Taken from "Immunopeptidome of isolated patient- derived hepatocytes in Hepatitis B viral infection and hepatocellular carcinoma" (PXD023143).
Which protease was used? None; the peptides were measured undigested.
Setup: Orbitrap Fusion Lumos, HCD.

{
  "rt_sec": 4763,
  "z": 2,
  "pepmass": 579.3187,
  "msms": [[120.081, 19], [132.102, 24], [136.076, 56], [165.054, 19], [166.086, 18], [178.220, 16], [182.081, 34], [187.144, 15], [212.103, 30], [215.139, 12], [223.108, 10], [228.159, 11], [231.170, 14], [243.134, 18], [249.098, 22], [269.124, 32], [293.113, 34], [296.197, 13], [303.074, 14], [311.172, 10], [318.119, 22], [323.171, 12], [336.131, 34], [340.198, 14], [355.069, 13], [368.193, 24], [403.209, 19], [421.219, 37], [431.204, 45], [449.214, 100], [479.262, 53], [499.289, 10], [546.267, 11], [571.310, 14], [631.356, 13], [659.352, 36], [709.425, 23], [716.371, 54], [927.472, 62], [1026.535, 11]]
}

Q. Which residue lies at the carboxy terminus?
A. Leucine or isoleucine, i.e. L/I.

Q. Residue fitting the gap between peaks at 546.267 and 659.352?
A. The spacing of 113.085 matches leucine or isoleucine (L/I), whose residue mass is 113.084.

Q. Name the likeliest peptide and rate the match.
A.
#1 (-17.03)-QHSIPLGPNVL (0.99)

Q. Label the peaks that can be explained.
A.
mz,ion
132.102,y1
231.170,y2
499.289,y5
709.425,y7
249.098,b2
336.131,b3
449.214,b4
546.267,b5
659.352,b6
716.371,b7
927.472,b9
1026.535,b10
318.119,b3-H2O
431.204,b4-H2O
421.219,a4
631.356,a6
212.103,internal-PN
269.124,internal-GPN
311.172,internal-PNV
368.193,internal-GPNV
479.262,internal-PLGPN

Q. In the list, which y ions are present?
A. y1, y2, y5 and y7.

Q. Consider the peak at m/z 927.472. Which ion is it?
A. The peak at m/z 927.472 is b9: the first 9 residues (QHSIPLGPN), charge 1+.